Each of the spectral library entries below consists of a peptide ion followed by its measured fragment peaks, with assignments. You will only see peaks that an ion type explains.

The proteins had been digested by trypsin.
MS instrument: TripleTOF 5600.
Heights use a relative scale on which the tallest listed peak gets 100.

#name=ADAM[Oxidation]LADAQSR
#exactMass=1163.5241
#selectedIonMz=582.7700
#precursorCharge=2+
ProductMz;INTENSITY;label
159.074;11;a2
258.104;11;b3
405.146;38;b4
461.254;34;y4
500.212;11;b5-H2O
518.234;11;b5
525.273;11;b6-CH4SO
576.278;44;y5
647.313;100;y6
704.290;11;b7
760.393;77;y7
775.346;11;b8
907.448;16;y8
P(correct): 99%

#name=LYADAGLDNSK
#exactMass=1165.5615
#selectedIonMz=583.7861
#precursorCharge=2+
ProductMz;INTENSITY;label
130.084;2;y1-NH3
136.074;43;imm Y
159.075;3;int(AD-CO)
187.072;3;int(AD)
207.112;2;int(YA-CO)
216.130;3;y2-H2O
230.075;3;int(DN)
234.143;15;y2
235.105;4;int(YA)
244.092;7;int(DAG)
249.158;77;a2
258.107;3;int(ADA)
277.156;42;b2
317.106;5;int(DNS)
330.176;3;b3-H2O
331.162;7;y3-NH3
343.161;2;int(LDN)
348.192;19;b3
350.135;8;int(YAD)
446.187;8;y4-NH3
463.212;45;b4
506.262;3;a5
534.255;4;b5
558.287;2;y5-H2O
576.300;11;y5
591.269;2;b6
633.314;4;y6
686.343;3;b7-H2O
687.341;3;y7-NH3
704.354;15;b7
801.369;2;b8-H2O
819.383;18;b8
872.397;11;y9-H2O
890.423;85;y9
933.429;1;b9
1053.483;7;y10
1166.571;100;precursor
P(correct): 99%

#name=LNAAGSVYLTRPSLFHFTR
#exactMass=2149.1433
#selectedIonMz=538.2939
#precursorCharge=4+
ProductMz;INTENSITY;label
110.071;12;imm H
120.082;5;imm F
136.075;14;imm Y
145.061;5;int(GS)
175.117;9;y1
200.137;8;a2
211.108;11;b2-NH3
228.135;24;b2
257.140;6;int(FH-CO)
277.156;5;int(YL)
285.135;11;int(FH)
299.172;13;b3
353.182;4;b4-NH3
423.238;19;y3
445.242;3;y7-H2O++
543.263;6;y4-NH3
560.291;7;y4
594.330;14;y15+++
641.674;9;y17+++
707.370;5;y5
907.487;5;y7
926.502;10;y16++
1004.518;10;y8
1160.629;4;y9
1261.684;19;y10
1374.769;38;y11
1537.830;100;y12
1636.885;25;y13
1723.946;15;y14
1780.947;27;y15
1923.059;23;y17
P(correct): 99%

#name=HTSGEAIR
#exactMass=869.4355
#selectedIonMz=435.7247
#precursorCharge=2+
ProductMz;INTENSITY;label
110.073;54;imm H
175.121;28;y1
239.112;11;b2
326.144;14;b3
345.139;14;int(SGEA)
359.238;42;y3
426.719;100;precursor-H2O++
528.279;11;y5-NH3
545.313;11;y5
632.340;61;y6
696.329;7;b7
733.388;67;y7
P(correct): 99%

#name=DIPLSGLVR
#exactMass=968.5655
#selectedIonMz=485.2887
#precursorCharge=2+
ProductMz;INTENSITY;label
158.093;6;y1-NH3
175.115;15;y1
183.148;21;int(IP-CO)
201.124;30;a2
211.141;10;int(IP)
274.185;9;y2
298.174;7;a3
387.266;4;y3
444.295;17;y4
513.304;5;y5-H2O
526.278;3;b5
531.323;76;y5
626.391;8;y6-H2O
644.412;52;y6
723.453;4;y7-H2O
741.455;100;y7
P(correct): 99%